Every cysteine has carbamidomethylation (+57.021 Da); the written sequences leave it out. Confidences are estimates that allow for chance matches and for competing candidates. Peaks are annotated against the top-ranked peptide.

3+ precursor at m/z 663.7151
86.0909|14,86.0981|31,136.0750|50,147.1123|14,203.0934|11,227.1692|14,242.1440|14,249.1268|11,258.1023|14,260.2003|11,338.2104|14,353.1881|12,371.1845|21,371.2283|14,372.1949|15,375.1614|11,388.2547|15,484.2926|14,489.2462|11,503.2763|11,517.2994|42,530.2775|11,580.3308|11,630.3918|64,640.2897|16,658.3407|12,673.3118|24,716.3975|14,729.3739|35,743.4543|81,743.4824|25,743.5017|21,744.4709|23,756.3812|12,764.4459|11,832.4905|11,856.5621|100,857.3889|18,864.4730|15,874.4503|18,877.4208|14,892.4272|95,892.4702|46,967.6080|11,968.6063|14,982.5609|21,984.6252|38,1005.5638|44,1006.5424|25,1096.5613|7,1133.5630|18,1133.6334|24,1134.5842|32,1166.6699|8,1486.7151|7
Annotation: {"147.11": "y1", "260.20": "y2", "388.25": "y3", "517.30": "y4", "630.39": "y5", "743.45": "y6", "856.56": "y7", "984.63": "y8", "658.34": "b6", "729.37": "b7", "892.43": "b8", "1133.56": "b10", "371.23": "y3-NH3", "484.29": "y8-NH3++", "86.10": "Imm-L/I", "136.08": "Imm-Y"}
Interpretation: KLTEADAYLQILIEQLK [99%]
Molecular formula: C91H153N21O28
Monoisotopic mass: 1988.1194 Da
Precursor mass error: +2.0 ppm
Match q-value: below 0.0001
From protein: Oxysterol-binding protein-related protein 9 (OSBPL9, Q96SU4)
Location: 122-138
Taxon: Homo sapiens
Order taken from the database: K1-D6

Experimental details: The origin of the sample is Homo sapiens. Conditions of this sample: material: induced pluripotent stem cells; strain: 32R1-P32. The digesting enzyme was trypsin. Instrument of acquisition: TripleTOF 5600.